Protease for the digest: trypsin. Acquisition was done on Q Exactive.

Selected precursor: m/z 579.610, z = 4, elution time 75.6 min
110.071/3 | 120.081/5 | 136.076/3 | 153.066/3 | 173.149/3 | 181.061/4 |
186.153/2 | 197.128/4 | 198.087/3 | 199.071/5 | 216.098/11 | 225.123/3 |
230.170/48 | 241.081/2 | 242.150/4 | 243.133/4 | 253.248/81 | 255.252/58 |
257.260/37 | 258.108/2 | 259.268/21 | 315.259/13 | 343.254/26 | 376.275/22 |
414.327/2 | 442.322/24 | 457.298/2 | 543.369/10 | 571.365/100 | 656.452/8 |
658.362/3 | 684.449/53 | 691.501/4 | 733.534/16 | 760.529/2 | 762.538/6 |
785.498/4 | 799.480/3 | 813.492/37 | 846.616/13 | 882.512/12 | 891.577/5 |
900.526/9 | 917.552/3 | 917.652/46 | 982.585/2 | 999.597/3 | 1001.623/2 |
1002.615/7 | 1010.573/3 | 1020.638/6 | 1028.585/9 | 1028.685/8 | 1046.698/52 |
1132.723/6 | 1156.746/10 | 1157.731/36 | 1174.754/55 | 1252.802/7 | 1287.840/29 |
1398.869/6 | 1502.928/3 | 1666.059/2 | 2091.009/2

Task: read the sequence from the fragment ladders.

At charge 4+, a precursor m/z of 579.610 gives a neutral mass of 2314.411 Da.

y series, read from the C-terminus, beginning at water plus a proton (19.018):
y1 376.275: +357.257 = K(+229.16)
y2 733.534: +357.259 = K(+229.16)
y3 846.616: +113.082 = L/I
y4 917.652: +71.036 = A
y5 1046.698: +129.046 = E
y6 1174.754: +128.056 = Q
y7 1287.840: +113.086 = L/I
y9 1502.928: +215.088 = a gap that could be N + T, or Q + S
From the final y ion to the whole peptide (MH+): 812.49 = residues left unassigned

b ladder (N-terminus first), start = proton (1.007):
b1 343.254: +342.247 = L/I with the terminal +229.16
b2 442.322: +99.068 = V
b3 571.365: +129.043 = E
b4 684.449: +113.084 = L/I
b5 813.492: +129.043 = E
b6 900.526: +87.034 = S
b7 1028.585: +128.059 = Q

The match is the peptide [+229.1629]-IVELESQLQEALK[+229.1629]K[+229.1629]. Its calculated mass is 2314.408 Da. The mass differences alone cannot distinguish L from I.

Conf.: high
Peak assignments:
198.087	int(SQ-H2O)
216.098	int(SQ)
225.123	int(EL-H2O)
230.170	intact tag
242.150	int(QL)
243.133	int(EL)
258.108	int(QE)
315.259	a1
343.254	b1
376.275	y1
414.327	a2
442.322	b2
543.369	a3
571.365	b3
656.452	a4
684.449	b4
733.534	y2
785.498	a5
813.492	b5
846.616	y3
882.512	b6-H2O
900.526	b6
917.652	y4
1010.573	b7-H2O
1028.585	b7
1028.685	y5-H2O
1046.698	y5
1156.746	y6-H2O
1157.731	y6-NH3
1174.754	y6
1287.840	y7
1398.869	y8-NH3
1502.928	y9